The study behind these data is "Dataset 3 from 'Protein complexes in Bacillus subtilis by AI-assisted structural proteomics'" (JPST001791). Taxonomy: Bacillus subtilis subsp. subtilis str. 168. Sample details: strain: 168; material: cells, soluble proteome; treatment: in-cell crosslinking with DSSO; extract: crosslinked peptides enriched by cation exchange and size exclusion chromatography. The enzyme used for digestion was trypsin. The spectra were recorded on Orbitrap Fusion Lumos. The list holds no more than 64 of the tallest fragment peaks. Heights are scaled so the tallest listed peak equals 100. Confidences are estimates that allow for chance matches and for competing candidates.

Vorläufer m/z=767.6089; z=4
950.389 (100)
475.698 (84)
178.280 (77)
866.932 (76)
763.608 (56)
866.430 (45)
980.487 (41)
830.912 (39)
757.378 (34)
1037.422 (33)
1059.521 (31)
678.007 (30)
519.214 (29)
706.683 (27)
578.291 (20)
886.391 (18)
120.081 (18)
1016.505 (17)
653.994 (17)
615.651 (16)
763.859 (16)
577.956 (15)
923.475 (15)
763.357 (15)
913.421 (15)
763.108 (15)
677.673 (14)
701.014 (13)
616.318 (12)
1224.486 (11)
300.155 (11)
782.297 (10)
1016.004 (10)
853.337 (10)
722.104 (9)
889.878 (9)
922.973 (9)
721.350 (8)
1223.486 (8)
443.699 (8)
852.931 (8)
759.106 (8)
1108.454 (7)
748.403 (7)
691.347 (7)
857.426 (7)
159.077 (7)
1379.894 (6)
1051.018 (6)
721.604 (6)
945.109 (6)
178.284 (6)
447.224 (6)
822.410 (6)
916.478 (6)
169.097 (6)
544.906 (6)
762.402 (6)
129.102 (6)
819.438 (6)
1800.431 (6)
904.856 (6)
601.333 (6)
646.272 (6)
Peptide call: GAQTASHM(+15.99)IKPDLFFALDASPANDM(+15.99)SGDK
Confidence: 90%
PTMs: oxidation on M8 and oxidation on M25; Molecular formula: C131H203N35O46S2; Monoisotopic mass: 3066.4063 Da; Cleavages seen: 10 of 28; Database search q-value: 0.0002; Protein's organism: Bacillus subtilis; Precursor neutral mass: 3066.406 Da
Identified fragments: 782.297 (y7); 853.337 (y8); 950.389 (y9); 475.698 (y9 2+); 1037.422 (y10); 519.214 (y10 2+); 1108.454 (y11); 1223.486 (y12); 913.421 (b9); 757.378 (b14 2+); 830.912 (b15 2+); 866.430 (b16 2+); 577.956 (b16 3+); 922.973 (b17 2+); 615.651 (b17 3+); 980.487 (b18 2+); 653.994 (b18 3+); 1016.004 (b19 2+); 677.673 (b19 3+); 1059.521 (b20 2+); 706.683 (b20 3+); 129.102 (y1-H2O); 886.391 (y9-CH4SO); 443.699 (y9-CH4SO 2+); 857.426 (b16-H2O 2+); 763.108 (prec-H2O 4+); 763.357 (prec-NH3 4+); 159.077 (internal AS); 169.097 (internal PA); 300.155 (internal ALD); 447.224 (internal FALD); 691.347 (internal PDLFFA); 120.081 (immonium F); 578.291 (b16 3+ iso1); 678.007 (b19 3+ iso1); 866.932 (b16 2+ iso1); 923.475 (b17 2+ iso1); 1016.505 (b19 2+ iso1); 1224.486 (y12 iso1)